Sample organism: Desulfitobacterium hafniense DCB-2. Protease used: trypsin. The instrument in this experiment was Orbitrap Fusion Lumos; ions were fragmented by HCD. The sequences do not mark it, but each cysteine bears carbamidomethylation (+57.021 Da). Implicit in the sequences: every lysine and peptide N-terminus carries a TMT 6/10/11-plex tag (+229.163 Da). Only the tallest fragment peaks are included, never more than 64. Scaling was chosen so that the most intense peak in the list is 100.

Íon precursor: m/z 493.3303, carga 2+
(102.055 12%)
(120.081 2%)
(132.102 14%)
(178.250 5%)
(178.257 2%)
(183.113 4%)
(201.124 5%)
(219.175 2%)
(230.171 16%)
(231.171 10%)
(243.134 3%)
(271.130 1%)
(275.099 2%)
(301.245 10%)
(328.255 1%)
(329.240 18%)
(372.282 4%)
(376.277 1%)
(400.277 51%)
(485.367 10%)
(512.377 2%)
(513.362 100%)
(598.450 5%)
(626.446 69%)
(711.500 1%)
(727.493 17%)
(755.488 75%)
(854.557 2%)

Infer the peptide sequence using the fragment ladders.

Converting the precursor at m/z 493.3303 (2+) to neutral mass gives 984.646 Da.

Stepping through the b ions from the N-terminus, beginning from a proton (1.007):
b1 329.240: +328.233 = V with the terminal +229.16
b2 400.277: +71.037 = A
b3 513.362: +113.085 = L/I
b4 626.446: +113.084 = L/I
b5 755.488: +129.042 = E
b6 854.557: +99.069 = V
What is left from the last b ion to MH+ less water: 113.09 = L/I

Result: VALLEVL, 984.642 Da (calculated). Caveat: nothing in these steps tells L from I.

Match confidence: 0.95
Peak annotations:
ion	m/z
b3	513.36
b5	755.49
b4	626.45
b2	400.28
b1	329.24
a5	727.49
intact tag	230.17
y1	132.10
imm(E)	102.06
y2	231.17
a3	485.37
a1	301.25
a4	598.45
a2	372.28
int. LE	243.13
b6	854.56